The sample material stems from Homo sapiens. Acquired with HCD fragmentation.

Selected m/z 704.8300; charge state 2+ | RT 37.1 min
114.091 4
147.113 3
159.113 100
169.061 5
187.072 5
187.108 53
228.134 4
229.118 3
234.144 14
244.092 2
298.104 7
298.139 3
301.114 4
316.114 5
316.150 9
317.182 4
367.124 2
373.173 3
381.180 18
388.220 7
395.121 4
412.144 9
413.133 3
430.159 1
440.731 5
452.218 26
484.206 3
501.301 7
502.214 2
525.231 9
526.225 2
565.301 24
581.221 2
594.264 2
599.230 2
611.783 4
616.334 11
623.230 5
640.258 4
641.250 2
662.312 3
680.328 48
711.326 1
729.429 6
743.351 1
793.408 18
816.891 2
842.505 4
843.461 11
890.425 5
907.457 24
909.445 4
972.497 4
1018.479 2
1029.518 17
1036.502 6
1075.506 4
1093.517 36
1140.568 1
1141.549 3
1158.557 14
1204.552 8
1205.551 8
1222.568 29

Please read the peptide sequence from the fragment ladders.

The neutral mass calculated from the precursor m/z 704.8300 and charge 2+ is 1407.645 Da.

With water plus a proton (19.018) as the starting point, the y ladder from the C-terminus reads:
y1 147.113: +128.095 = K
y2 234.144: +87.031 = S
y3 381.180: +147.036 = M(+15.99)
y4 452.218: +71.038 = A
y5 565.301: +113.083 = L/I
y6 680.328: +115.027 = D
y7 793.408: +113.080 = L/I
y8 907.457: +114.049 = N
y9 1036.502: +129.045 = E
y10 1093.517: +57.015 = G
y11 1222.568: +129.051 = E
Going from the last y ion to the whole peptide (MH+): 186.08 = a gap consistent with W, or S + V

In the b series, reading runs from the N-terminus and begins at a proton (1.007):
b2 187.108: +186.101 = a gap consistent with S + V
b3 316.150: +129.042 = E
b4 373.173: +57.023 = G
b5 502.214: +129.041 = E

What the steps support is (186.101 Da)EGENLDLAM[+15.9949]SK; they leave the rest open. Read L as L or I.

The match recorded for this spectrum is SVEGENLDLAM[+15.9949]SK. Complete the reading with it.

The gap of 186.101 is SV, calculated 186.100.
Total: 1407.655 Da calculated, 1407.645 Da from the precursor.

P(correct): 90%
Peaks accounted for:
147.11: y1 +K
234.14: y2 +S
381.18: y3 +M[+15.9949]
452.22: y4 +A
565.30: y5 +L
680.33: y6 +D
793.41: y7 +L
907.46: y8 +N
1036.50: y9 +E
1093.52: y10 +G
1222.57: y11 +E
611.78: y11^2
187.11: b2 +SV
316.15: b3 +E
373.17: b4 +G
502.21: b5 +E
317.18: y3-CH4SO
388.22: y4-CH4SO
501.30: y5-CH4SO
616.33: y6-CH4SO
662.31: y6-H2O
843.46: y8-CH4SO
890.43: y8-NH3
972.50: y9-CH4SO
1018.48: y9-H2O
1029.52: y10-CH4SO
1075.51: y10-H2O
1158.56: y11-CH4SO
1204.55: y11-H2O
298.14: b3-H2O
484.21: b5-H2O
599.23: b6-NH3
711.33: b7-H2O
159.11: a2
169.06: EG-H2O internal
187.07: EG internal
228.13: NL internal
229.12: VE internal
244.09: EN internal
298.10: EGE-H2O internal
301.11: GEN internal
316.11: EGE internal
430.16: EGEN internal
1205.55: y11-H2O isotope